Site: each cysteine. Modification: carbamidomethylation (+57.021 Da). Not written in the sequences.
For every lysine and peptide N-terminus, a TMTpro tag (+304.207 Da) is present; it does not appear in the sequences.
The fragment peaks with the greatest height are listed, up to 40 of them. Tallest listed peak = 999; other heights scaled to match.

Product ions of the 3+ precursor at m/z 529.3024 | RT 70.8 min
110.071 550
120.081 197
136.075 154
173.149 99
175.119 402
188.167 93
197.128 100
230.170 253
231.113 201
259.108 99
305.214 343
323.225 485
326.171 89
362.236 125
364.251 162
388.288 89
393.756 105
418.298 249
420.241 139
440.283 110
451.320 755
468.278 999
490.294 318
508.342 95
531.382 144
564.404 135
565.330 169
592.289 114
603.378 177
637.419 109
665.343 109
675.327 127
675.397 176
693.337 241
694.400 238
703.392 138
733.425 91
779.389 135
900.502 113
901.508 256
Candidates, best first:
#1 DDGTLDTLK, 99%
Mods: only the fixed ones
Formula: C56[13C]14H118N12[15N]4O24
Theoretical neutral mass: 1584.8856 Da
Bonds covered: 5 of 8
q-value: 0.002
Residues whose order the peaks leave open: D2-G3, L5-T7
Peak assignments:
ion	m/z
y(1)	451.320
whole tag	305.214
b(4)	693.337
b(1)	420.241
y(2)	564.404
b(4)-H2O	675.327
b(3)	592.289
a(4)	665.343

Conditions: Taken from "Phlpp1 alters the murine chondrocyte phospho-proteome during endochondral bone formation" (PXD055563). The material is from Mus musculus. Recorded for this sample: material: chondrocytes; extract: total protein (unenriched); fraction: 07. Protein cleavage by trypsin. Analysis was carried out on Orbitrap Fusion Lumos.